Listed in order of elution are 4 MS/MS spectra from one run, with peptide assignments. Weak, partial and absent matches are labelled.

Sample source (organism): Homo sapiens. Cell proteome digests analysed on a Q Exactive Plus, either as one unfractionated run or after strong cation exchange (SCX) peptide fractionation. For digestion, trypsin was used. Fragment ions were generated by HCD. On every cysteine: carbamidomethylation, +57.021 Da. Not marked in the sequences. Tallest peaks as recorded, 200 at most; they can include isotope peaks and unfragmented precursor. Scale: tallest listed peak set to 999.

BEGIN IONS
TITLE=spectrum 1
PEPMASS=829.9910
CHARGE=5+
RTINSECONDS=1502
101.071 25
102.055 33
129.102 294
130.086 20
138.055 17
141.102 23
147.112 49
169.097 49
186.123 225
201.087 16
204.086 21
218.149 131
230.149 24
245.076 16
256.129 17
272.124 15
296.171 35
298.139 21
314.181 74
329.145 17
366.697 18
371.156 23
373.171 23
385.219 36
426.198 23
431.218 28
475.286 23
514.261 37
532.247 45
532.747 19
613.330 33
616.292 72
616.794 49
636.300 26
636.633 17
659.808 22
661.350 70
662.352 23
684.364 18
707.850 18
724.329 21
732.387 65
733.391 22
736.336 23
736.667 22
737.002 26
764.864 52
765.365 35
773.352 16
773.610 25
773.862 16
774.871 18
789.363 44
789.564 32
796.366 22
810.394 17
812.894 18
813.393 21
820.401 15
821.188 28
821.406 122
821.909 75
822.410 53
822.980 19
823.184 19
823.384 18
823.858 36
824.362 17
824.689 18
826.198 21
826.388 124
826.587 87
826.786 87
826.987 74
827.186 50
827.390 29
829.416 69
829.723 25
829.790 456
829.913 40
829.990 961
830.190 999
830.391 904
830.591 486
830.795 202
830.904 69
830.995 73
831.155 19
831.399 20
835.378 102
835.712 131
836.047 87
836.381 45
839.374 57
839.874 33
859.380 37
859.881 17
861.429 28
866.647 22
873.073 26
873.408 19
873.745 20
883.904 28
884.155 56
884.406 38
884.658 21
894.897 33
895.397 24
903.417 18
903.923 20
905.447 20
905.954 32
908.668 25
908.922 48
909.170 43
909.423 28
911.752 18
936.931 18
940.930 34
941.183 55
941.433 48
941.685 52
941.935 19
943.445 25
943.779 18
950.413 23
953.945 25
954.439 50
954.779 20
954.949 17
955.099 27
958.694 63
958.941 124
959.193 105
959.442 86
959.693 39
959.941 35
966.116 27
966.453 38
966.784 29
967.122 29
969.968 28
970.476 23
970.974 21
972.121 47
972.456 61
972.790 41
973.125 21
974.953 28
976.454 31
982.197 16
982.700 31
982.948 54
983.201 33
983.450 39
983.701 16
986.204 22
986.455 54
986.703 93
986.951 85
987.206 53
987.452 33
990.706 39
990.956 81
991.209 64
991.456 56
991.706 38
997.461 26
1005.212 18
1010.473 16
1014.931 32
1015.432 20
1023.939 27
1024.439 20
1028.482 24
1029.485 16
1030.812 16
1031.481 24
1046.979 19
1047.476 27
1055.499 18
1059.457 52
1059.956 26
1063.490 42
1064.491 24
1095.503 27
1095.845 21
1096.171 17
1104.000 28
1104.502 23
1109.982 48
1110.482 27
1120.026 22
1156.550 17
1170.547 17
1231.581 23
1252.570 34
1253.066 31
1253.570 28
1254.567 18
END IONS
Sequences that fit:
- GKQAEVANQETKEDLPAENGETKTEESPASDEAGEKEAK at M+1 (90%)
Formula: C169H274N48O73
Taxon: Homo sapiens
Peaks accounted for: 101.071 = imm(Q), 102.055 = imm(E), 129.102 = y1-H2O, 130.086 = y1-NH3, 147.112 = y1, 169.097 = b2-NH3, 186.123 = b2, 201.087 = AE internal, 218.149 = y2, 230.149 = TK internal, 245.076 = ED internal, 256.129 = SPA internal, 296.171 = b3-H2O, 298.139 = PAE internal, 314.181 = b3, 329.145 = QAE internal, 366.697 = y7^2, 371.156 = PASD internal, 373.171 = KED internal, 385.219 = b4, 431.218 = y8^2, 475.286 = y4, 514.261 = b5, 532.247 = y10^2, 532.747 = y10^2+i, 613.330 = b6, 616.292 = y12^2, 616.794 = y12^2+i, 636.300 = y18^3, 636.633 = y18^3+i, 659.808 = y13^2, 661.350 = y6, 662.352 = y6+i, 684.364 = b7, 724.329 = y14^2, 732.387 = y7, 733.391 = y7+i, 736.336 = y21^3, 736.667 = y21^3+i, 737.002 = y21^3+2i, 764.864 = b14^2, 765.365 = b14^2+i, 812.894 = b15-NH3^2, 813.393 = b15-NH3^2+i, 821.406 = b15^2, 821.909 = b15^2+i, 822.410 = b15^2+2i, 826.388 = precursor-NH3^5, 826.587 = precursor-NH3^5+i, 826.786 = precursor-NH3^5+2i, 826.987 = precursor-NH3^5+3i, 829.790 = precursor^5, 829.990 = precursor^5+i, 830.190 = precursor^5+2i, 830.391 = precursor^5+3i, 835.378 = y24^3, 835.712 = y24^3+i, 836.047 = y24^3+2i, 836.381 = y24^3+3i, 839.374 = y16^2, 839.874 = y16^2+i, 861.429 = y8, 873.073 = y25^3, 873.408 = y25^3+i, 873.745 = y25^3+2i, 903.417 = y17^2, 903.923 = y17^2+i, 905.447 = b17^2, 905.954 = b17^2+i, 953.945 = y18^2, 954.439 = y27^3, 954.779 = y27^3+i, 969.968 = b18^2, 970.476 = b18^2+i, 970.974 = b18^2+2i, 972.121 = b27^3, 972.456 = b27^3+i, 972.790 = b27^3+2i, 973.125 = b27^3+3i, 976.454 = y9, 1030.812 = y29^3, 1046.979 = y20^2, 1047.476 = y20^2+i, 1063.490 = y10, 1064.491 = y10+i, 1095.503 = b31^3, 1095.845 = b31^3+i, 1096.171 = b31^3+2i, 1104.000 = y21^2, 1104.502 = y21^2+i, 1120.026 = b21^2, 1156.550 = b11, 1170.547 = b22^2, 1231.581 = y12, 1252.570 = y24^2, 1253.066 = y24^2+i, 1253.570 = y24^2+2i

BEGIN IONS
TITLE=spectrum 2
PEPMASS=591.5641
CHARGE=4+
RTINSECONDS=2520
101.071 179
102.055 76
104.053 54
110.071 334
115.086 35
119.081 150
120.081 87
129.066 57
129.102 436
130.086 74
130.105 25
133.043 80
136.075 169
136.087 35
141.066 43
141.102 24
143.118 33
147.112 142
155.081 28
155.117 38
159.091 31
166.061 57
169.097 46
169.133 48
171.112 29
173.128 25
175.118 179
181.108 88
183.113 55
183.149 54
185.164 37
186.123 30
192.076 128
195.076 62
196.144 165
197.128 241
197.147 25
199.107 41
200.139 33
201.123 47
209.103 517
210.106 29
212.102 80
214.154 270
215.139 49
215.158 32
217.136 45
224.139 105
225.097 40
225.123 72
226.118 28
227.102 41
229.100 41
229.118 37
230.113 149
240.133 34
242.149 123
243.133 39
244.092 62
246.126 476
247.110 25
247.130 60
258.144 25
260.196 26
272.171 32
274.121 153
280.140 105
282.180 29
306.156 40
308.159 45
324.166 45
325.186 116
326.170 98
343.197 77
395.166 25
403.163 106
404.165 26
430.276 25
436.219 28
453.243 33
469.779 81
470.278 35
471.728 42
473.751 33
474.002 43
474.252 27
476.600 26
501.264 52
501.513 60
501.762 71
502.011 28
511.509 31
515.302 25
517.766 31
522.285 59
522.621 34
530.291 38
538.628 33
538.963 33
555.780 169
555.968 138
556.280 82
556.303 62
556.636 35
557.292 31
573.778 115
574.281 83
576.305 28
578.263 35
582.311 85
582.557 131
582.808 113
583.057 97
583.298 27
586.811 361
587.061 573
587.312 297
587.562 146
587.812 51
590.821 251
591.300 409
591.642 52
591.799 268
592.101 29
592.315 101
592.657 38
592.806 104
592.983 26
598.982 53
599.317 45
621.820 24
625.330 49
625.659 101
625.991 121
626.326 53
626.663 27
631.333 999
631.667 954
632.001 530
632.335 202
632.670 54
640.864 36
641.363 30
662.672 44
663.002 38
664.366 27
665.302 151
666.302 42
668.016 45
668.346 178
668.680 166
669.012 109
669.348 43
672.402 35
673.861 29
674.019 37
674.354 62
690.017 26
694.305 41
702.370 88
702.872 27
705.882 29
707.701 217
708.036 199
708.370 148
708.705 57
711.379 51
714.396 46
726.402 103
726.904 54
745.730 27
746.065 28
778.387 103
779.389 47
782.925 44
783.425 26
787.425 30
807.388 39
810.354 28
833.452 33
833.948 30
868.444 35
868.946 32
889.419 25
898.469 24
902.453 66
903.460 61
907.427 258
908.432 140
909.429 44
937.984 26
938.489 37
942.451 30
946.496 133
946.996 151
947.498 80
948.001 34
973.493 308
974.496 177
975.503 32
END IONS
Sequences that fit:
- QLTQPETHFGREPAAAISRPR at M+1 (90%)
Formula: C102H164N34O31
Taxon: Homo sapiens
Peaks accounted for: 101.071 = a1, 102.055 = imm(E), 110.071 = imm(H), 120.081 = imm(F), 175.118 = y1, 214.154 = a2, 215.158 = a2+i, 224.139 = b2-H2O, 225.123 = b2-NH3, 240.133 = PAA internal, 242.149 = b2, 272.171 = y2, 325.186 = b3-H2O, 326.170 = b3-NH3, 343.197 = b3, 453.243 = b4-H2O, 469.779 = y9^2, 470.278 = y9^2+i, 476.600 = y13^3, 515.302 = y4, 522.285 = y14^3, 522.621 = y14^3+i, 555.968 = y15^3, 556.303 = y15^3+i, 556.636 = y15^3+2i, 586.811 = precursor-H2O^4, 587.061 = precursor-NH3^4, 587.312 = precursor-NH3^4+i, 587.562 = precursor-NH3^4+2i, 587.812 = precursor-NH3^4+3i, 598.982 = y16^3, 599.317 = y16^3+i, 631.333 = y17^3, 631.667 = y17^3+i, 632.001 = y17^3+2i, 632.335 = y17^3+3i, 640.864 = y12^2, 641.363 = y12^2+i, 674.019 = y18^3, 674.354 = y18^3+i, 705.882 = y13-NH3^2, 707.701 = y19^3, 708.036 = y19^3+i, 708.370 = y19^3+2i, 708.705 = y19^3+3i, 714.396 = y13^2, 782.925 = y14^2, 783.425 = y14^2+i, 833.452 = y15^2, 833.948 = y15^2+i, 937.984 = y17-NH3^2, 938.489 = y17-NH3^2+i, 946.496 = y17^2, 946.996 = y17^2+i, 947.498 = y17^2+2i, 948.001 = y17^2+3i

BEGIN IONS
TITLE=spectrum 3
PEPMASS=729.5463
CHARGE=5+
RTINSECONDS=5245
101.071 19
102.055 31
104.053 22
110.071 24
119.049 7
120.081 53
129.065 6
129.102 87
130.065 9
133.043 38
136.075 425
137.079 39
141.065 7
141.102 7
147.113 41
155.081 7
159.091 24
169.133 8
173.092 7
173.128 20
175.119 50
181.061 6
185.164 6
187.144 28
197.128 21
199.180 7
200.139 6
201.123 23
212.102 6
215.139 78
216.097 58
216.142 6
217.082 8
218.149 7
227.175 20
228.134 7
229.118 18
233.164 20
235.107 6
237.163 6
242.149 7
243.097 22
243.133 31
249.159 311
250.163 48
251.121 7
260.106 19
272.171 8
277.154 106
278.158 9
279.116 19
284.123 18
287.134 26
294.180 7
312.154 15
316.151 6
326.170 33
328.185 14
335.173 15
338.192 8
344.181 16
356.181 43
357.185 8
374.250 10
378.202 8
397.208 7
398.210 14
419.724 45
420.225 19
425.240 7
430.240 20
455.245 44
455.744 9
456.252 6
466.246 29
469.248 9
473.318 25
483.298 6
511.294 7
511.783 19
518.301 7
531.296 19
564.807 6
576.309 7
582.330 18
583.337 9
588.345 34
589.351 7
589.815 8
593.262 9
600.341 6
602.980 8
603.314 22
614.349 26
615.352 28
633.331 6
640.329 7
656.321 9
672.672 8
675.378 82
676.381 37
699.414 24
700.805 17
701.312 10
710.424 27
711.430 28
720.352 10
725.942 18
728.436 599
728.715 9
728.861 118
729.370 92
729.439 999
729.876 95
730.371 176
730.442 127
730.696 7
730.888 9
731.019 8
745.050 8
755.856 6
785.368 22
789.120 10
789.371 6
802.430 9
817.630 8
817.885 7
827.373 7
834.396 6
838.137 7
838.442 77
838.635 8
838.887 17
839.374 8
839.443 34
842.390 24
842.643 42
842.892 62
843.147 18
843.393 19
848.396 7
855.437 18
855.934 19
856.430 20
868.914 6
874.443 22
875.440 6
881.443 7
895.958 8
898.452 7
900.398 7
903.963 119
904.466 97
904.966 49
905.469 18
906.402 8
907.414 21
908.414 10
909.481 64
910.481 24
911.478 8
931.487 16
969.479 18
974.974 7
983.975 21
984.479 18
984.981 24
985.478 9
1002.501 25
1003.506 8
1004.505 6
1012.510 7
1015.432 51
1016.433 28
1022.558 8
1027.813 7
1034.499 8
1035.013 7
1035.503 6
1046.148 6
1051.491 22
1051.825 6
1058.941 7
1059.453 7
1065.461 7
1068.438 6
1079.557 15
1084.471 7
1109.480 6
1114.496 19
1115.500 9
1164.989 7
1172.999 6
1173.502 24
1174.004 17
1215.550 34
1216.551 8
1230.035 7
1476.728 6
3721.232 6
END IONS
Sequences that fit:
- YLTNAYSRDEFTNTCPSDKEVEIAYSDVAKR at M+1 (80%)
- YLTN(deam)AYSRDEFTNTCPSDKEVEIAYSDVAKR (5%)
- other (15%)
Taxon: Homo sapiens
Peaks accounted for for the first candidate: 102.055 = imm(E), 120.081 = imm(F), 133.043 = imm(C(cam)), 136.075 = imm(Y), 137.079 = imm(Y)+i, 175.119 = y1, 187.144 = LT-CO internal, 197.128 = LT-H2O internal, 200.139 = AK internal, 201.123 = EV-CO internal, 215.139 = LT internal, 216.097 = TN internal, 216.142 = LT internal+i, 229.118 = EV internal, 235.107 = AY internal, 237.163 = y4^2, 243.133 = EI internal, 249.159 = a2, 250.163 = a2+i, 277.154 = b2, 278.158 = b2+i, 287.134 = TNA internal, 338.192 = y6^2, 374.250 = y3, 378.202 = b3, 419.724 = y7^2, 420.225 = y7^2+i, 455.245 = y8^2, 455.744 = y8^2+i, 473.318 = y4, 511.783 = y9^2, 576.309 = y10^2, 588.345 = y5, 589.351 = y5+i, 602.980 = y16^3, 603.314 = y16^3+i, 656.321 = y17^3, 675.378 = y6, 676.381 = y6+i, 725.942 = precursor-NH3^5, 838.442 = y7, 838.887 = b14^2, 855.437 = y15^2, 855.934 = y15^2+i, 856.430 = y15^2+2i, 903.963 = y16^2, 904.466 = y16^2+i, 904.966 = y16^2+2i, 905.469 = y16^2+3i, 909.481 = y8, 910.481 = y8+i, 911.478 = y8+2i, 969.479 = b8, 974.974 = y17-H2O^2, 983.975 = y17^2, 984.479 = y17^2+i, 984.981 = y17^2+2i, 985.478 = y17^2+3i, 1022.558 = y9, 1034.499 = y18^2

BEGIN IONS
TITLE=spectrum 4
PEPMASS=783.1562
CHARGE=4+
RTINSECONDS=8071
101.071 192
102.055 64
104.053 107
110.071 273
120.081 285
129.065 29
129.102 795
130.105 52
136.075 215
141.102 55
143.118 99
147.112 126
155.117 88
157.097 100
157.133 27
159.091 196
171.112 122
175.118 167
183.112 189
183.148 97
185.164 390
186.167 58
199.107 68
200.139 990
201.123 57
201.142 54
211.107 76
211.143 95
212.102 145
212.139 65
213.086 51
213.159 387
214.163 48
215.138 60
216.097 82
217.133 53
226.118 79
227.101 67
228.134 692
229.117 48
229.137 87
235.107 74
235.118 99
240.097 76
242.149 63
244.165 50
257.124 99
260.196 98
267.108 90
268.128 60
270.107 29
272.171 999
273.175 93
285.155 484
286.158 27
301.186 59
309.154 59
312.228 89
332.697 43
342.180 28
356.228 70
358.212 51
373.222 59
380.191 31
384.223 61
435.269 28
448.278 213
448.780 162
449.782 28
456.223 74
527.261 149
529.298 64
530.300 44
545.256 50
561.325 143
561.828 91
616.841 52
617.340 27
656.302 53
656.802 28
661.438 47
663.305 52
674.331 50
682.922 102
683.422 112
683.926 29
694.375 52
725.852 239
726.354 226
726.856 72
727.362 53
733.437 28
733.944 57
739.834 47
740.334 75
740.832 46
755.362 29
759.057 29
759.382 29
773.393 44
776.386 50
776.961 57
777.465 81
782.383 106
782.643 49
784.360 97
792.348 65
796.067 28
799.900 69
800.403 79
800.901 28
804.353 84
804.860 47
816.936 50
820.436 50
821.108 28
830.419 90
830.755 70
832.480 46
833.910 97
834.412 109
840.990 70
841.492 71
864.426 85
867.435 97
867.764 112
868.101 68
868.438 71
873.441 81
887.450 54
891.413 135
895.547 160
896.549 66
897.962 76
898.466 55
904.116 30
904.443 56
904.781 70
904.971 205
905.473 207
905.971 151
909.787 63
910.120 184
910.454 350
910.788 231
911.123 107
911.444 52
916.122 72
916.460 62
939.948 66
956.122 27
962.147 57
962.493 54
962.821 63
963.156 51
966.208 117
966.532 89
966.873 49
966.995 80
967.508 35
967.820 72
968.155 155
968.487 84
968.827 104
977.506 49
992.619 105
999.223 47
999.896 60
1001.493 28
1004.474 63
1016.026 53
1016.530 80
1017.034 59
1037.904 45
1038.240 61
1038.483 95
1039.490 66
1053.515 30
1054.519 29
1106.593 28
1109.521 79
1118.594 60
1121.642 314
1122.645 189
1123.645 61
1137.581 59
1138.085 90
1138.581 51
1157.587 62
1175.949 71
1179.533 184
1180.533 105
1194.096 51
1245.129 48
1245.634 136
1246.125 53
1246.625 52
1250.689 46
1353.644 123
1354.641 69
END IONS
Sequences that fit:
- NLGVQQSQGWVHYMIHEPEPHILLFR at M+1 (90%)
Formula: C144H214N40O37S
Taxon: Homo sapiens
Peaks accounted for: 101.071 = imm(Q), 102.055 = imm(E), 104.053 = imm(M), 110.071 = imm(H), 120.081 = imm(F), 136.075 = imm(Y), 159.091 = imm(W), 175.118 = y1, 200.139 = a2, 201.142 = a2+i, 211.107 = b2-NH3, 228.134 = b2, 229.137 = b2+i, 268.128 = b3-NH3, 285.155 = b3, 286.158 = b3+i, 356.228 = a4, 380.191 = IHE internal, 384.223 = b4, 435.269 = y3, 448.278 = y7^2, 448.780 = y7^2+i, 561.325 = y9^2, 561.828 = y9^2+i, 616.841 = y10-H2O^2, 617.340 = y10-H2O^2+i, 661.438 = y5, 694.375 = y11^2, 830.419 = y20^3, 830.755 = y20^3+i, 895.547 = y7, 896.549 = y7+i, 897.962 = y14^2, 898.466 = y14^2+i, 939.948 = b16^2, 967.820 = y24^3, 968.155 = y24^3+i, 968.487 = y24^3+2i, 968.827 = y24^3+3i, 1004.474 = b17^2, 1016.026 = y16^2, 1016.530 = y16^2+i, 1017.034 = y16^2+2i, 1121.642 = y9, 1122.645 = y9+i, 1123.645 = y9+2i, 1137.581 = y18^2, 1138.085 = y18^2+i, 1138.581 = y18^2+2i, 1245.129 = y20^2, 1245.634 = y20^2+i, 1246.125 = y20^2+2i, 1246.625 = y20^2+3i, 1250.689 = y10